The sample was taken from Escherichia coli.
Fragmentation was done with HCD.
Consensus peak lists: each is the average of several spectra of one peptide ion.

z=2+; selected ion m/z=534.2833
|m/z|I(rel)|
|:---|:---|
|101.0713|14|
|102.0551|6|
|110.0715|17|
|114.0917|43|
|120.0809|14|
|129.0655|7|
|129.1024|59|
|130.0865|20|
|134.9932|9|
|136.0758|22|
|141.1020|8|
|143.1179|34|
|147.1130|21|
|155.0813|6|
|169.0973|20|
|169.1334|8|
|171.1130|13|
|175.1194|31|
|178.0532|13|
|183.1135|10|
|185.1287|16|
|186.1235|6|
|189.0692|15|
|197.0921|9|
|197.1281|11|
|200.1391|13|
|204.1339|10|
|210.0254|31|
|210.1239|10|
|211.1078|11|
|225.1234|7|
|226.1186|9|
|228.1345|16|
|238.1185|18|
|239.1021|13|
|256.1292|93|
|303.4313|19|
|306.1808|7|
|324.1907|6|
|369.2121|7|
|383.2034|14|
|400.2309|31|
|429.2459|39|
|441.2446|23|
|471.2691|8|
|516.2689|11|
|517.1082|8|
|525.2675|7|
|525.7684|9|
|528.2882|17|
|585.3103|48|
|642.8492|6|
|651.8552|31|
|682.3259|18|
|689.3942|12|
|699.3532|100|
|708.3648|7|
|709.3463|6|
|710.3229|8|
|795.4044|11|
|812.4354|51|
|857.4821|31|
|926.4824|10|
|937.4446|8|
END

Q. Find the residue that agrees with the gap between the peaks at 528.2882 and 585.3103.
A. Gap of 57.0221 observed, consistent with residue mass 57.0215 for glycine (G).

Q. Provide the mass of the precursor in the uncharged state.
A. 1066.552 Da [(m/z − 1.00728) × 2].

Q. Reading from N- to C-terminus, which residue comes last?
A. Arginine, R.

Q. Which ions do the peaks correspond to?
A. 175.1194: y1, 400.2309: y3, 471.2691: y4, 528.2882: y5, 585.3103: y6, 699.3532: y7, 812.4354: y8, 926.4824: y9, 256.1292: b2, 369.2121: b3, 383.2034: y3-NH3, 682.3259: y7-NH3, 795.4044: y8-NH3, 238.1185: b2-H2O, 239.1021: b2-NH3, 114.0917: a1, 228.1345: a2, 525.7684: p-NH3²⁺, 129.0655: internal-GA, 141.1020: internal-AP-CO, 169.0973: internal-AP, 226.1186: internal-PQ, 101.0713: Q immonium

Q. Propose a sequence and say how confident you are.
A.
1) [Acetyl]-VNINGGAPQR, confident, 99%

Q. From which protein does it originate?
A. Tol-Pal system protein TolB (tolB, P0A855), residues 317 to 326.

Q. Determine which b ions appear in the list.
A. b2 and b3.

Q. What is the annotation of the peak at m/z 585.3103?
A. m/z 585.3103: y6, the last 6 residues (GGAPQR), charge 1+.